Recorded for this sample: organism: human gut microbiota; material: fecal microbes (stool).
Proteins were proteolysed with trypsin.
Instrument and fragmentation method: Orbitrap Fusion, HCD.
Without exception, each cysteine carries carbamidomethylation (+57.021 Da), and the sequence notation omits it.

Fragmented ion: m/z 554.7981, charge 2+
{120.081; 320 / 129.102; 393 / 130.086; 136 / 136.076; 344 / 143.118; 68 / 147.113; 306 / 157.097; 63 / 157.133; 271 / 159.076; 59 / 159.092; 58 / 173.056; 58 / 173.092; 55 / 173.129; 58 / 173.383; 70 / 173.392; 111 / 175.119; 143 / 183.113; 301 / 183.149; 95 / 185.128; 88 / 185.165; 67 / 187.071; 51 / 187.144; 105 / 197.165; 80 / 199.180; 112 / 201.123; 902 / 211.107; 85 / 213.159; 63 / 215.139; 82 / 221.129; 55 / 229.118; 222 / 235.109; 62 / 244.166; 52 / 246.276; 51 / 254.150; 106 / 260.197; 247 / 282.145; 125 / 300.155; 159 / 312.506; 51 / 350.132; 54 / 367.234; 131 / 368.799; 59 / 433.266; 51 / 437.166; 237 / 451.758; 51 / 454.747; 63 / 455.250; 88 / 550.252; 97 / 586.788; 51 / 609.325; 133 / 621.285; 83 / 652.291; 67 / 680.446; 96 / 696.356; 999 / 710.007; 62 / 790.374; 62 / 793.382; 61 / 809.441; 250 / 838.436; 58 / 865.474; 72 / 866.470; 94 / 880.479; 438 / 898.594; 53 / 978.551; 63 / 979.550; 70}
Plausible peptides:
- EVAISSFDIK: 0.99
Modifications: none | Formula: C50H81N11O17 | Mass error: +0.4 ppm | Bonds covered: 7 of 9 | Order not fixed by the main ion series: S6-D8
Peak identities:
ion	m/z
y6+	696.36
a2+	201.12
y8+	880.48
y1-H2O+	129.10
immonium F	120.08
y1+	147.11
AI-CO internal	157.13
y7+	809.44
y2+	260.20
SSFD internal	437.17
b2+	229.12
b3+	300.16
y1-NH3+	130.09
y5+	609.33
b3-H2O+	282.15
AI internal	185.13
b2-H2O+	211.11
y9+	979.55
SF internal	235.11
SFD internal	350.13